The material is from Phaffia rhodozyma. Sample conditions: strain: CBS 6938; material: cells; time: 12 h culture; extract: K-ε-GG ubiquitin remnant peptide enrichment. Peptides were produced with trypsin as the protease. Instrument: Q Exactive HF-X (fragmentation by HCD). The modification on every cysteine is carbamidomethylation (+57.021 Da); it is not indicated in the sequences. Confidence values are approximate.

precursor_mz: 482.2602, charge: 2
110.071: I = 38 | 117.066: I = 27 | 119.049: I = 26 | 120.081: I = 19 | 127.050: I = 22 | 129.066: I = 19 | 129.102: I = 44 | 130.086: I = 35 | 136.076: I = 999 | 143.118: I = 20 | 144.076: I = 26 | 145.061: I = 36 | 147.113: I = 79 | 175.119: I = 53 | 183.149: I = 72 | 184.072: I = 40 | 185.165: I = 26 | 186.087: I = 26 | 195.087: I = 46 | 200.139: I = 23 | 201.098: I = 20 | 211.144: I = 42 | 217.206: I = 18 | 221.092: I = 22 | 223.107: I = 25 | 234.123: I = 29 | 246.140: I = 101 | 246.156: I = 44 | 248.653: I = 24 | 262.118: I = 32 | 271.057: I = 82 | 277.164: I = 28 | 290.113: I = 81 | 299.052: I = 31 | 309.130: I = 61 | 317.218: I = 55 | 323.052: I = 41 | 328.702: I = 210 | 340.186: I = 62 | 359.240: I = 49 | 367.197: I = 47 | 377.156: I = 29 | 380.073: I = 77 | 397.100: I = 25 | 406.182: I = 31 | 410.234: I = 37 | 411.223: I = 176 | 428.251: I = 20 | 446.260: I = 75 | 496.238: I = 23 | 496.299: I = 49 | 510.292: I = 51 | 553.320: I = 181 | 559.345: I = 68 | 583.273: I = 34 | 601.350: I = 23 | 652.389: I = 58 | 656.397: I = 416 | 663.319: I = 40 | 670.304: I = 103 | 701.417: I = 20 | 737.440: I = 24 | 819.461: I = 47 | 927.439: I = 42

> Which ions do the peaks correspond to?
147.113 y1 +K; 317.218 y3 +AV; 446.260 y4 +E; 559.345 y5 +I; 656.397 y6 +P; 328.702 y6²⁺; 819.461 y7 +Y; 410.234 y7²⁺; 145.061 b2 +GS; 129.102 y1-H2O; 130.086 y1-NH3; 428.251 y4-H2O; 127.050 b2-H2O; 290.113 b3-H2O; 117.066 a2; 183.149 int. PI-CO; 211.144 int. PI; 340.186 int. PIE; 411.223 int. PIEA; 510.292 int. PIEAV; 136.076 immonium Y

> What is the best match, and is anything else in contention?
* GSYPIEAVK	0.99
Likely also present: GHNPISGISSEGYK, 3+, precursor 482.57. Ions: 195.087 b2; 309.130 b3; 367.197 y3; 406.182 b4; 496.238 y4; 583.273 y5; 663.319 b7; 670.304 y6; 927.439 y9